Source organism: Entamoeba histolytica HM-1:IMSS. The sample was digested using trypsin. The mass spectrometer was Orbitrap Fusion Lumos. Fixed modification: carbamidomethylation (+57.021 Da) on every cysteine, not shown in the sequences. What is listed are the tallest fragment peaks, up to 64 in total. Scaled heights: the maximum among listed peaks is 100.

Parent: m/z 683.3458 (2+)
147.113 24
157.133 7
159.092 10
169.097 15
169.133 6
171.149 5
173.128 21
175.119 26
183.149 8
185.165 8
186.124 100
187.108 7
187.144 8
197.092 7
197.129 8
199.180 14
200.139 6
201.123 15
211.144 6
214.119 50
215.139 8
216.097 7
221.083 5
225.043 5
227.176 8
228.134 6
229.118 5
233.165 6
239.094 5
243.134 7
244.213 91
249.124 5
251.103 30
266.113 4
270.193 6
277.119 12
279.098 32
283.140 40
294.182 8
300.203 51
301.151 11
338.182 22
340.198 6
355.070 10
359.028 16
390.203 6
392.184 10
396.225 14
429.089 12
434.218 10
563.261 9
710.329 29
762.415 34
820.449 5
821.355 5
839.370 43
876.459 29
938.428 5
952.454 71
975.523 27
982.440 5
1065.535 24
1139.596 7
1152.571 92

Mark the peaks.
175.12 = y1 +R, 434.22 = y3 +VC, 563.26 = y4 +E, 710.33 = y5 +F, 839.37 = y6 +E, 952.45 = y7 +I, 1065.54 = y8 +I, 1152.57 = y9 +S, 214.12 = b2 +NV, 301.15 = b3 +S, 821.36 = y6-H2O, 197.09 = b2-NH3, 283.14 = b3-H2O, 396.23 = b4-H2O, 186.12 = a2, 169.10 = internal VS-H2O, 173.13 = internal SI-CO, 187.11 = internal VS, 199.18 = internal II-CO, 201.12 = internal SI, 215.14 = internal IE-CO, 227.18 = internal II, 229.12 = internal EV, 243.13 = internal IE, 249.12 = internal EF-CO, 277.12 = internal EF, 390.20 = internal IEF

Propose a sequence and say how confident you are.
NVSIIEFEVCR
Match confidence: 0.99
Apparently also in the isolation window: DYIVNPVLDYR/2 at m/z 683.85, with 279.10 = b2, 338.18 = y2, 392.18 = b3, 762.42 = y6, 876.46 = y7, 975.52 = y8